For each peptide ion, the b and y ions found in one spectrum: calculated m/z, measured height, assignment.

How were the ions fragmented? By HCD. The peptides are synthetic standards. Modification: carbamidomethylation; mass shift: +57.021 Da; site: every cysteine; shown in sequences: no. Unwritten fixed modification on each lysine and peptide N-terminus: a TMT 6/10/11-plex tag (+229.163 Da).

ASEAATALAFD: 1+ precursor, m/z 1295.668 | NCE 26
301.207	60	b1
388.239	40	b2
517.282	170	b3
588.319	220	b4
659.356	380	b5
760.404	430	b6
831.441	729	b7
944.525	999	b8
1015.562	989	b9
1162.631	430	b10

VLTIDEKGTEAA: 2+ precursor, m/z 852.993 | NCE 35
329.239	999	b1
442.323	559	b2
543.370	450	b3
629.395	240	b7^2
656.454	180	b4
657.905	150	b8^2
708.429	230	b9^2
771.481	669	b5
772.950	699	b10^2
805.462	240	y6
808.469	300	b11^2
900.524	140	b6
934.504	490	y7
1049.531	280	y8
1162.615	160	y9
1263.663	230	y10
1376.747	330	y11

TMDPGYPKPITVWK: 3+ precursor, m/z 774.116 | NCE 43
331.218	350	b1
376.276	569	y1
462.258	180	b2
562.355	380	y2
577.285	999	b3
661.423	100	y3
665.437	50	y7^2
674.338	40	b4
674.870	70	b8^2
713.963	70	y8^2
731.360	170	b5
762.471	160	y4
779.939	20	b10^2
830.463	20	b11^2
872.532	30	y11^2
875.555	40	y5
894.423	80	b6
972.608	160	y6

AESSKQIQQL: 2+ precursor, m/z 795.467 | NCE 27
260.160	50	y2
301.207	90	b1
388.219	60	y3
430.250	130	b2
481.290	30	b5^2
501.303	20	y4
517.282	40	b3
545.319	130	b6^2
601.861	320	b7^2
629.362	20	y5
665.890	709	b8^2
729.919	999	b9^2
961.572	20	b5
986.620	20	y6
1073.652	10	y7
1089.630	30	b6
1160.684	60	y8
1202.714	80	b7

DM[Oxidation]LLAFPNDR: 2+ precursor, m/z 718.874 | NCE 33
175.119	999	y1
290.146	74	y2
345.197	407	b1
492.233	74	b2
501.242	222	y4
605.317	74	b3
648.310	148	y5
718.401	370	b4
789.438	185	b5
832.431	111	y7
936.506	148	b6
945.515	74	y8
1262.629	37	b9

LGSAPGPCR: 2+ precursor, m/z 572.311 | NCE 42
175.119	859	y1
343.254	290	b1
400.276	180	b2
432.202	100	y3
487.308	629	b3
558.345	999	b4
586.277	450	y5
657.314	70	y6
712.419	649	b6
744.346	70	y7
801.367	549	y8

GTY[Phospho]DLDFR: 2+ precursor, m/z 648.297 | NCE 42
175.119	240	y1
287.192	50	b1
322.187	999	y2
388.239	40	b2
437.214	20	y3
550.298	80	y4
631.269	30	b3
746.296	210	b4
859.380	30	b5
974.407	100	b6

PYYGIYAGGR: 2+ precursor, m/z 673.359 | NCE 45
175.119	739	y1
232.140	130	y2
289.162	270	y3
327.223	50	b1
360.199	270	y4
490.286	500	b2
510.251	10	y9^2
523.262	220	y5
636.346	40	y6
653.350	310	b3
693.368	210	y7
710.371	999	b4
823.455	300	b5
856.431	160	y8
986.518	70	b6
1019.495	70	y9

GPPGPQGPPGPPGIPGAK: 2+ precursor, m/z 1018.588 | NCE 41
287.192	290	b1
376.276	170	y1
384.244	150	b2
481.297	10	b3
504.334	60	y3
538.319	210	b4
601.387	999	y4
608.866	60	y11^2
635.371	10	b5
714.471	30	y5
763.430	150	b6
771.493	30	y6
820.451	220	b7
868.545	70	y7
875.496	30	y17^2
917.504	30	b8
965.598	90	y8
1022.620	40	y9
1071.578	60	b10
1119.672	40	y10
1216.725	30	y11
1273.747	20	y12
1322.705	20	b13

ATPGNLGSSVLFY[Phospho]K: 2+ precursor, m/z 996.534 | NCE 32
301.207	420	b1
376.276	450	y1
402.255	999	b2
556.329	60	b4
619.305	260	y2
670.372	200	b5
766.374	280	y3
783.456	170	b6
795.910	140	y12^2
840.478	90	b7
846.434	80	y13^2
879.458	360	y4
927.510	70	b8
978.526	250	y5
1014.542	140	b9
1065.558	100	y6
1113.610	150	b10
1152.590	90	y7
1209.612	230	y8
1226.694	110	b11
1322.696	80	y9
1373.763	60	b12
1436.739	40	y10
1493.760	60	y11
1590.813	320	y12
1616.792	30	b13